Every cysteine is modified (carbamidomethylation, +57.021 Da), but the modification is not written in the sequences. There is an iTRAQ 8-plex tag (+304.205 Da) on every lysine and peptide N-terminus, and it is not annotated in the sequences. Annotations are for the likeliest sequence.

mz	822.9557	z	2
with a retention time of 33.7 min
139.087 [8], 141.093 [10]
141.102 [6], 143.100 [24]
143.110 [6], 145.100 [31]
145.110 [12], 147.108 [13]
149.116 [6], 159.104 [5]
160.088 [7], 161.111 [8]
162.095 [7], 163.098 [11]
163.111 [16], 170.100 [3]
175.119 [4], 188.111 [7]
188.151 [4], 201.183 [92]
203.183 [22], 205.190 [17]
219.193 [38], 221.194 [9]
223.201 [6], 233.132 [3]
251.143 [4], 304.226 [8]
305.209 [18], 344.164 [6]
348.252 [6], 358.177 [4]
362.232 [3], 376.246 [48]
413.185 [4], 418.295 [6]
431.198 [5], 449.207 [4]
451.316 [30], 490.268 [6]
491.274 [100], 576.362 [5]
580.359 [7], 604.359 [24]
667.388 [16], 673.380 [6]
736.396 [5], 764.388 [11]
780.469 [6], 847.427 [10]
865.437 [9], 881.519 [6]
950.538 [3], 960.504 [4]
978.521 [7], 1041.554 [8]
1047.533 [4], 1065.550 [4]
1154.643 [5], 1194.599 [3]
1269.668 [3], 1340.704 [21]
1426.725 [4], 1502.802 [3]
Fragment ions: 451.316 y_1 +K, 580.359 y_2 +E, 667.388 y_3 +S, 780.469 y_4 +L, 881.519 y_5 +T, 1041.554 y_6 +C, 1154.643 y_7 +I, 1269.668 y_8 +D, 376.246 b_1 +A, 491.274 b_2 +D, 604.359 b_3 +I, 764.388 b_4 +C, 865.437 b_5 +T, 978.521 b_6 +L, 1065.550 b_7 +S, 1194.599 b_8 +E, 847.427 b_5-H2O, 960.504 b_6-H2O, 1047.533 b_7-H2O, 348.252 a_1, 576.362 a_3, 736.396 a_4, 305.209 tag ion
Best hit: ADICTLSEK (99%)
PTMs: only the fixed ones
Chemical formula: C56[13C]14H121N17[15N]2O23S
Monoisotopic mass: 1643.9014 Da
Mass error: -2.8 ppm
Matched intensity: 43%
Termini: one end was not made by the enzyme
Residues the ladder does not order: none

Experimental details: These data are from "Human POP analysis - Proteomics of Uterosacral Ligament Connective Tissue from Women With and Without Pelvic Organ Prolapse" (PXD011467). Sample organism: Homo sapiens. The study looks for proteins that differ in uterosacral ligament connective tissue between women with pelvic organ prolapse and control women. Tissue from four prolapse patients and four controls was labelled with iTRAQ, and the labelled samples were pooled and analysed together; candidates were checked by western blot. Experimental condition: material: uterosacral ligament connective tissue. The proteins were cleaved with trypsin. The mass spectrometer used for acquisition was Q Exactive.